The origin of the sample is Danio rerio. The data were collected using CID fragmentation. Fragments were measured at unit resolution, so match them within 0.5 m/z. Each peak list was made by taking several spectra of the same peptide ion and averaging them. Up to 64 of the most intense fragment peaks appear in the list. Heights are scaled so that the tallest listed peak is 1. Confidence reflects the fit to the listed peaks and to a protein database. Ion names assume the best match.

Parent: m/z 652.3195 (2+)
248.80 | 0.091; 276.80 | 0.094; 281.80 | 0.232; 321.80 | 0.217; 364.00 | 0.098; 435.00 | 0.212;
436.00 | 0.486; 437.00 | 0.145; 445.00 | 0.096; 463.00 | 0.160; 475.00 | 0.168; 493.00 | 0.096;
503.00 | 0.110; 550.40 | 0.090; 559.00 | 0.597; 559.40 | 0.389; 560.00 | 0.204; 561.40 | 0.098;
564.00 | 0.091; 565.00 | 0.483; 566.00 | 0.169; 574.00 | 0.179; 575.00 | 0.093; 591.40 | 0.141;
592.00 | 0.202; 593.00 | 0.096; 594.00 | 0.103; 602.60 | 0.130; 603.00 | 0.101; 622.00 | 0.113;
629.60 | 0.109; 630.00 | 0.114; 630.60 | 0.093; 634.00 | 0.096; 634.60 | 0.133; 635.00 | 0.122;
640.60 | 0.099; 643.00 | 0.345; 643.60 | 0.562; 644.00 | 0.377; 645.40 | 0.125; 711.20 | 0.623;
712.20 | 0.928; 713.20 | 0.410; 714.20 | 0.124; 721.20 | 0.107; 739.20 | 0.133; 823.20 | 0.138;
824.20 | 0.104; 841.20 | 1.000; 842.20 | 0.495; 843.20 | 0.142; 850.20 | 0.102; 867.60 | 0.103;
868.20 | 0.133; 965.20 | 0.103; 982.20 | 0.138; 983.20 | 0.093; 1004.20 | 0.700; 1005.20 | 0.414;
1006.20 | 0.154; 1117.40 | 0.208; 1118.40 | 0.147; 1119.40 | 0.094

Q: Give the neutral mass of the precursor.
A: 1302.624 Da, i.e. (m/z − 1.00728) × 2.

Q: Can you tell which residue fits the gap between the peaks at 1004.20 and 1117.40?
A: Observed difference: 113.20. Matching residue: leucine or isoleucine (L/I). Residue mass: 113.08.

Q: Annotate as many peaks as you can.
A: y2 321.80, a4 435.00, y3 436.00, y3 iso1 437.00, b4-H2O 445.00, b4 463.00, y8^2 559.00, y4 565.00, y4 iso1 566.00, b5-H2O 574.00, b5 592.00, b5 iso1 593.00, y9^2 602.60, precursor-H2O^2 643.00, precursor-NH3^2 644.00, y5 712.20, y5 iso1 713.20, b6-H2O 721.20, b6 739.20, y6-H2O 823.20, y6 841.20, y6 iso1 842.20, b7-H2O 850.20, b7 868.20, b8-NH3 965.20, b8 982.20, b8 iso1 983.20, y7 1004.20, y7 iso1 1005.20, y8 1117.40, y8 iso1 1118.40

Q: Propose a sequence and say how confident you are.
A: VSLYEFENFR (confident, 99%)

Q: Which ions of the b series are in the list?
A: b4, b5, b6, b7 and b8.

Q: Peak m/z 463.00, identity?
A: mz=463.00; ion=b4; description=the first 4 residues (VSLY), charge 1+